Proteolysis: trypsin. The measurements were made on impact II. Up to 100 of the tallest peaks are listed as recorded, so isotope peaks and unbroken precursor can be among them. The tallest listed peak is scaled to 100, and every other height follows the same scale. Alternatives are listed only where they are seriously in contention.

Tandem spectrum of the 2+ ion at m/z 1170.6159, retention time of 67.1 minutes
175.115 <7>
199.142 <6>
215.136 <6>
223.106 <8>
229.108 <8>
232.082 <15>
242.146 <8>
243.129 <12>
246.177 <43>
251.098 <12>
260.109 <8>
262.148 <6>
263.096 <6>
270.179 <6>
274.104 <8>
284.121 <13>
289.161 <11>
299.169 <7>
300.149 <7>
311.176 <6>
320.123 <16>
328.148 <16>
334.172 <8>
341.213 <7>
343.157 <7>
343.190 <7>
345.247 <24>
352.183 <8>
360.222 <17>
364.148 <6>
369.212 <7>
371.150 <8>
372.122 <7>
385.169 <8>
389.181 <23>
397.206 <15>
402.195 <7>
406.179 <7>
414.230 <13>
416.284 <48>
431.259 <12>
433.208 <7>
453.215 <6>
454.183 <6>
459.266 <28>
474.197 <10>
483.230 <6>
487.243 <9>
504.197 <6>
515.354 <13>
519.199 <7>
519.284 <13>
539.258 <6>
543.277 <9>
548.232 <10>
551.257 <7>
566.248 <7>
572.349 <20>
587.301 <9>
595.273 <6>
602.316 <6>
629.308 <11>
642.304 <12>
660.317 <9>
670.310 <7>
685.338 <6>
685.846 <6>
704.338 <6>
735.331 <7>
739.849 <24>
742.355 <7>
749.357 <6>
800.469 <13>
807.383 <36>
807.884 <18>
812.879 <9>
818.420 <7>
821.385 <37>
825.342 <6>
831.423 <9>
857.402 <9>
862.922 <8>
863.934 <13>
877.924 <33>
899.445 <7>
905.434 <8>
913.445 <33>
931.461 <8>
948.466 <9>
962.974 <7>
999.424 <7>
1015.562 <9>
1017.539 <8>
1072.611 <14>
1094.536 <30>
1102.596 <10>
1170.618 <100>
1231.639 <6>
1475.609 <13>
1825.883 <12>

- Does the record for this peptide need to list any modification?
  Yes. To report: carbamidomethylation on C6.

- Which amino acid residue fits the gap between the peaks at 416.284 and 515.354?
  Gap 99.070: valine (V), residue mass 99.068.

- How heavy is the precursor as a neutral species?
  Using (m/z − 1.00728) × 2, the mass is 2339.217 Da.

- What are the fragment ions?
  y2 = 246.177; y3 = 345.247; y4 = 416.284; y5 = 515.354; b2 = 251.098; b5 = 566.248; b7 = 825.342; b9 = 1094.536; b13 2+ = 739.849; b14 2+ = 821.385; b15 2+ = 877.924; b16 = 1825.883; b16 2+ = 913.445; b17 2+ = 962.974; b3-H2O = 320.123; b4-H2O = 433.208; b5-H2O = 548.232; b10-H2O 2+ = 587.301; b14-NH3 2+ = 812.879; a2 = 223.106; precursor 2+ = 1170.618; int(VAV) = 270.179; int(PTE) = 328.148; int(PTEG) = 385.169

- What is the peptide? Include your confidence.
  YSSLDC[Carbamidomethyl]VLRPTEGYLAVAVVK
ID confidence: 99%

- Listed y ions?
  y2, y3, y4 and y5.

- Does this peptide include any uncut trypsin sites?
  The peptide contains none.

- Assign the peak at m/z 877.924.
  The ion observed at m/z 877.924 is b15 2+. It represents the first 15 residues (YSSLDCVLRPTEGYL), charge 2+.